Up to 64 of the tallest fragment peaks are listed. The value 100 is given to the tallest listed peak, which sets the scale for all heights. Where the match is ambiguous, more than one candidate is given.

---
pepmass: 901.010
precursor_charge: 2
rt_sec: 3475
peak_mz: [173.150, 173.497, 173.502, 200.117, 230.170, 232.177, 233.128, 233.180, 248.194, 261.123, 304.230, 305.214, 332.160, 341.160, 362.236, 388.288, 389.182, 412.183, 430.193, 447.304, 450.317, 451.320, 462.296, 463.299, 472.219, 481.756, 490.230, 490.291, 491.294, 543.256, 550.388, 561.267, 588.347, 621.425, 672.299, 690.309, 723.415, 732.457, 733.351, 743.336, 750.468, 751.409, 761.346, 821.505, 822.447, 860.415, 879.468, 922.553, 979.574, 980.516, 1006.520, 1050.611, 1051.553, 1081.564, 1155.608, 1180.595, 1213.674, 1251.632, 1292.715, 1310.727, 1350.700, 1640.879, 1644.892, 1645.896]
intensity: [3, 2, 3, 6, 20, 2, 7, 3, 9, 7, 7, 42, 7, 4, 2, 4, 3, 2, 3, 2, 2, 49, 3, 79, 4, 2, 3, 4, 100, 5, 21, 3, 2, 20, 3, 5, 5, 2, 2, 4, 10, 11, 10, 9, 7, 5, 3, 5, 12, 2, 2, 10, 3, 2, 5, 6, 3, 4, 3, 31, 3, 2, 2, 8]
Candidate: (tmtpro)-WPYAGTAEAVK(tmtpro) - 99%
Modifications: a TMTpro tag on the N-terminus and a TMTpro tag on K11; Monoisotopic mass: 1800.0067 Da; Share of listed intensity explained: 77%; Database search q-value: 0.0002; Precursor neutral mass: 1800.005 Da
Peak identities: 233.128 int. PY-CO, 261.123 int. PY, 305.214 intact tag, 332.160 int. PYA, 389.182 int. PYAG, 451.320 y1, 463.299 a1, 490.230 int. PYAGT, 490.291 y7++, 491.294 b1, 550.388 y2, 561.267 int. PYAGTA, 588.347 b2, 621.425 y3, 723.415 a3, 732.457 y4-H2O, 750.468 y4, 751.409 b3, 821.505 y5, 822.447 b4, 879.468 b5, 922.553 y6, 979.574 y7, 980.516 b6, 1050.611 y8, 1051.553 b7, 1180.595 b8, 1213.674 y9, 1251.632 b9, 1292.715 y10-H2O, 1310.727 y10, 1350.700 b10

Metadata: Taxon: Rattus norvegicus. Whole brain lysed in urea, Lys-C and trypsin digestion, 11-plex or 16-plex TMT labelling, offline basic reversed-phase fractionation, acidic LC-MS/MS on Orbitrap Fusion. The sample: material: whole brain. Enzyme used for proteolysis: trypsin. Acquisition: HCD on Orbitrap Fusion.